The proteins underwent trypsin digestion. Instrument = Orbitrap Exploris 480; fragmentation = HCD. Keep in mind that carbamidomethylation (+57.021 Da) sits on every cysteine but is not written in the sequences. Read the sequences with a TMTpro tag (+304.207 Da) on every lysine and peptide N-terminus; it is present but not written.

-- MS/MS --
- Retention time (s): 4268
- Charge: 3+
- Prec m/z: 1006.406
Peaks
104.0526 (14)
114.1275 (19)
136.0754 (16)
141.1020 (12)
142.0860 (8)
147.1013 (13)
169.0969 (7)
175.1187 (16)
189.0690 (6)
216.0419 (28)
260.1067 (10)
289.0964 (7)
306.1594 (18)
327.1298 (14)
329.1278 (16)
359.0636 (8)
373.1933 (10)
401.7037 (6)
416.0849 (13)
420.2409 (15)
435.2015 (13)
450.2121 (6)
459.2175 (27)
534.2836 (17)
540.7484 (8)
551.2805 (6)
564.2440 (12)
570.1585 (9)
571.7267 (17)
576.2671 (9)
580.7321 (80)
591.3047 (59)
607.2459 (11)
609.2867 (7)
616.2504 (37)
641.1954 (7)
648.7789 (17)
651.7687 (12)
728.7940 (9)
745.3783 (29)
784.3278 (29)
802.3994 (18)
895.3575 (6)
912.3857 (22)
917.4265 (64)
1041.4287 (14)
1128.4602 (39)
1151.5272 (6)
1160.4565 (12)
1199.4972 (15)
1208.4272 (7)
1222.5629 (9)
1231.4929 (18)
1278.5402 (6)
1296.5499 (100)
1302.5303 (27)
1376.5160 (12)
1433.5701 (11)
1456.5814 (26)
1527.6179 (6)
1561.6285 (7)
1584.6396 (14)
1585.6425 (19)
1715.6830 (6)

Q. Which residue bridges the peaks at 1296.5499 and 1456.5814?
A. The spacing of 160.0315 matches cysteine (C) with carbamidomethylation, whose residue mass is 160.0306.

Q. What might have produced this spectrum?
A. DGGGPGGDY(+79.97)AAMGACPASEQGYEEMR, probability 0.99

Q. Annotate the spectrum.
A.
- 104.05: immonium M
- 136.08: immonium Y
- 141.10: int. PA-CO
- 169.10: int. PA
- 175.12: y1
- 189.07: int. MG
- 216.04: immonium Y(ph)
- 260.11: int. AMG
- 289.10: int. GAC
- 306.16: y2
- 327.13: int. PGGD
- 329.13: int. ACP
- 359.06: int. DY(+79.97)
- 416.08: int. GDY(+79.97)
- 420.24: b1
- 435.20: y3
- 534.28: b3
- 564.24: y4
- 570.16: int. PGGDY(+79.97)
- 591.30: b4
- 641.20: int. PGGDY(+79.97)A
- 648.78: y11++
- 728.79: y12++
- 745.38: b6
- 784.33: y6
- 802.40: b7
- 895.36: y7-NH3
- 912.39: y7
- 917.43: b8
- 1041.43: y8
- 1128.46: y9
- 1160.46: b9
- 1199.50: y10
- 1231.49: b10
- 1278.54: y11-H2O
- 1296.55: y11
- 1302.53: b11
- 1433.57: b12
- 1456.58: y12
- 1527.62: y13
- 1561.63: b14
- 1584.64: y14
- 1585.64: y14 isotope
- 1715.68: y15

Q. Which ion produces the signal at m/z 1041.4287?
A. Assignment for m/z 1041.4287: y8, i.e. the last 8 residues (EQGYEEMR), charge 1+.

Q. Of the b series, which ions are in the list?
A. b1, b3, b4, b6, b7, b8, b9, b10, b11, b12 and b14.